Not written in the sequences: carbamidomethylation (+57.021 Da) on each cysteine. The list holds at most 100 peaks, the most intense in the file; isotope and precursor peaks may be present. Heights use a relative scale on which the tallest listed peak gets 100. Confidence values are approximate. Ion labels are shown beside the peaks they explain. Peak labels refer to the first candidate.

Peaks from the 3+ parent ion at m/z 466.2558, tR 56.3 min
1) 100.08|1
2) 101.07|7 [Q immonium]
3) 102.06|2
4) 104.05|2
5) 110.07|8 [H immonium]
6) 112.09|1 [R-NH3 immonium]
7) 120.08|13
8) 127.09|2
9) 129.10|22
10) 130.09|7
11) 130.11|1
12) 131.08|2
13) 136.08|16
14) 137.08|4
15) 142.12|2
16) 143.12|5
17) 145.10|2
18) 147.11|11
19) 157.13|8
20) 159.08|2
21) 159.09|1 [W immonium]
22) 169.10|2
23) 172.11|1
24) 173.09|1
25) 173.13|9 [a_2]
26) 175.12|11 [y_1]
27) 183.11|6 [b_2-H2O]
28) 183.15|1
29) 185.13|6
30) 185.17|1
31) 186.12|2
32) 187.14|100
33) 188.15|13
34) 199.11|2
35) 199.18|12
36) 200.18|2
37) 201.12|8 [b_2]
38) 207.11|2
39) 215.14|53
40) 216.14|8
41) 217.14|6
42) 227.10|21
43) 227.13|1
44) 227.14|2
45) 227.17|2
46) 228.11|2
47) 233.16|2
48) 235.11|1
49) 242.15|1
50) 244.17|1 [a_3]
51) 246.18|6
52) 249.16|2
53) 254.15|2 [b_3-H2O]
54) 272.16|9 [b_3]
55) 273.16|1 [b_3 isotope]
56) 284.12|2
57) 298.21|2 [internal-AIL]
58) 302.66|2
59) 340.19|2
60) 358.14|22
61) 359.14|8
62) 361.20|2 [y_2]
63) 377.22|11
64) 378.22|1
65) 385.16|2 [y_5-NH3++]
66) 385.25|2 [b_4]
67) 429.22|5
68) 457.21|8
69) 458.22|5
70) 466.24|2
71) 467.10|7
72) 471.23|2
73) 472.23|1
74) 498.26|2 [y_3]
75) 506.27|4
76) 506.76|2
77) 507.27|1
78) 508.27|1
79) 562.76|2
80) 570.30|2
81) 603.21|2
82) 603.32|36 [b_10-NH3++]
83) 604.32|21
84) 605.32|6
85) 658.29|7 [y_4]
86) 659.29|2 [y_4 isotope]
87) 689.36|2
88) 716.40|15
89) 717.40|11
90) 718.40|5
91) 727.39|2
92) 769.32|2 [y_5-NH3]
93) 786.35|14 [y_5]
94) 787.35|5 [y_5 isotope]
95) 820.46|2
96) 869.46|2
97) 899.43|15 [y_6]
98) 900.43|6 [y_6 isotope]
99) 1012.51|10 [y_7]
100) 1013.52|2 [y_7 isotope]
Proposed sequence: ISAILIQCHWR (very strong)
Mods: only the fixed ones
Elemental formula: C63H101N19O15S
Theoretical neutral mass: 1395.7445 Da
Precursor error: +0.7 ppm
Bond coverage: 9 of 10
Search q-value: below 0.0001
Protein: Uncharacterized protein (DPMN_013757, A0A9D4S3Y4)
Residues: 390-400
Residues the ladder does not order: I1-S2

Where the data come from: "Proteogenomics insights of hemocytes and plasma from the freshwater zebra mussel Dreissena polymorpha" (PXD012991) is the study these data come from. Biological source: Dreissena polymorpha. The proteins underwent trypsin digestion. These spectra were measured on Q Exactive.